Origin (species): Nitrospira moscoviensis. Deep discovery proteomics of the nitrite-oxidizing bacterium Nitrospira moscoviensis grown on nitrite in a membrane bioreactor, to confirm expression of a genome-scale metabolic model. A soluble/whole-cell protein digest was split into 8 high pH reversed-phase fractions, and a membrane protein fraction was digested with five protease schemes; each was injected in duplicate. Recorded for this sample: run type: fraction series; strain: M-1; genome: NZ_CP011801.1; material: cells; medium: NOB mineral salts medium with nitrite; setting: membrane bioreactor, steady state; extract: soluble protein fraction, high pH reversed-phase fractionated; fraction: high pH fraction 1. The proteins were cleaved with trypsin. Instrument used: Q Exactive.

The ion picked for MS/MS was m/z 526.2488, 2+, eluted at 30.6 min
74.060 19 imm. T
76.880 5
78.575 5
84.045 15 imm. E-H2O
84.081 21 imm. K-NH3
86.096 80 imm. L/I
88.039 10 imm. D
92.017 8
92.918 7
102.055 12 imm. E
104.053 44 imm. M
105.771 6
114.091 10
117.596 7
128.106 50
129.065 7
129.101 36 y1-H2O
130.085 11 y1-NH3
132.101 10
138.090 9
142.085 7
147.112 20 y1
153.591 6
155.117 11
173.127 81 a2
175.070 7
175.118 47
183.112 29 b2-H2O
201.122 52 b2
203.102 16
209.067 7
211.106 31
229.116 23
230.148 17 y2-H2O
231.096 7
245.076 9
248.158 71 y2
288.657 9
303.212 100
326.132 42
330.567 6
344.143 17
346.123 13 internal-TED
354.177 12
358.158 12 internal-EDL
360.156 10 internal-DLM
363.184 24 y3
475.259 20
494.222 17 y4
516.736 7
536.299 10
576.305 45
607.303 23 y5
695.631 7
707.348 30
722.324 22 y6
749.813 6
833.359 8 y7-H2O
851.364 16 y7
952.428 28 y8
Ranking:
* VTEDLMDTK, 99%
Molecular formula: C43H74N10O18S
Explained intensity: 53%
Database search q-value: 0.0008
Source protein: Uncharacterized protein (NITMOv2_1266, A0A0K2G9Z6)
Position in protein: 62-70
Protein's organism: Nitrospira moscoviensis